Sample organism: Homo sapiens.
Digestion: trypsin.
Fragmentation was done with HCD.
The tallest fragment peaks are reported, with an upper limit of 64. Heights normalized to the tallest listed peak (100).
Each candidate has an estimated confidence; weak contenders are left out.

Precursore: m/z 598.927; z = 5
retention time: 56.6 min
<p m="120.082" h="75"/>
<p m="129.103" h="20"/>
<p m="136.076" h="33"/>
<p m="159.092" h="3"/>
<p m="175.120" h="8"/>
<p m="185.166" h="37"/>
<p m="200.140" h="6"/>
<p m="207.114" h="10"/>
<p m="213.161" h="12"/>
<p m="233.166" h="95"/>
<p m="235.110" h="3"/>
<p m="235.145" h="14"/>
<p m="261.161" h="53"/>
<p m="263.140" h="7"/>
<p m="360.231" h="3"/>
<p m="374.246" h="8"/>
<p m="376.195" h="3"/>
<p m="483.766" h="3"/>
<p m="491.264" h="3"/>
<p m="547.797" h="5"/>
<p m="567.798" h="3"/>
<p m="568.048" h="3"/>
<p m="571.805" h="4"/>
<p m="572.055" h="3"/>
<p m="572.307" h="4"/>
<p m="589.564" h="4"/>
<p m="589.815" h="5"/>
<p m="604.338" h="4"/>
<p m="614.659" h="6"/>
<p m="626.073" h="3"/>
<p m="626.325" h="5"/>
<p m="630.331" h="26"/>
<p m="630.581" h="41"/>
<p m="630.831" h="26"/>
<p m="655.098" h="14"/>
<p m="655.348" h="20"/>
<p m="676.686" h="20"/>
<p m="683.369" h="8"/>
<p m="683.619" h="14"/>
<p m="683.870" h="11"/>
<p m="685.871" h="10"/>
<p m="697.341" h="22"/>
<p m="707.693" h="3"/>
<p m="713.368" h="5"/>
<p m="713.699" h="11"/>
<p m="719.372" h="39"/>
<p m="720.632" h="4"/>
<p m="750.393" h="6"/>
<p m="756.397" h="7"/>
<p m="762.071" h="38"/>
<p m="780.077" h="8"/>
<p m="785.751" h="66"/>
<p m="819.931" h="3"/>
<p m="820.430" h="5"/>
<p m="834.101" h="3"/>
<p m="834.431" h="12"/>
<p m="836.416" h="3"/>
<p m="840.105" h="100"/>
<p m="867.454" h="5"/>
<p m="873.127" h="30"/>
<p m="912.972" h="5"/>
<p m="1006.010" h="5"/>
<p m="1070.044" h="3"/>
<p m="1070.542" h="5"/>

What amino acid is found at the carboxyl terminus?
The residue is arginine (R).

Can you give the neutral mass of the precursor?
The expression (m/z − 1.00728) × 5 evaluates to 2989.599 Da.

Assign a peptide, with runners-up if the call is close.
1. LFLVYAKQWWREYLQIRPSHNSR, probability 99%

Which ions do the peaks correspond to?
- 120.082: immonium F
- 136.076: immonium Y
- 159.092: immonium W
- 175.120: y1
- 185.166: LV-CO internal
- 200.140: AK internal
- 207.114: YA-CO internal
- 213.161: LV internal
- 233.166: a2
- 235.110: YA internal
- 235.145: VY-CO internal
- 261.161: b2
- 263.140: VY internal
- 360.231: FLV internal
- 374.246: b3
- 376.195: y3
- 483.766: y8²⁺
- 491.264: YAKQ internal
- 547.797: y9²⁺
- 604.338: y10²⁺
- 614.659: y14³⁺
- 676.686: y15³⁺
- 685.871: y11²⁺
- 697.341: y6
- 719.372: y16³⁺
- 750.393: y12²⁺
- 762.071: y17³⁺
- 785.751: y18³⁺
- 819.931: y13-NH3²⁺
- 820.430: y13-NH3²⁺ M+1
- 836.416: y7-NH3
- 840.105: y19³⁺
- 873.127: y20³⁺
- 912.972: y14-NH3²⁺
- 1006.010: y15-NH3²⁺
- 1070.044: y16-NH3²⁺
- 1070.542: y16-NH3²⁺ M+1

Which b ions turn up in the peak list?
b2 and b3.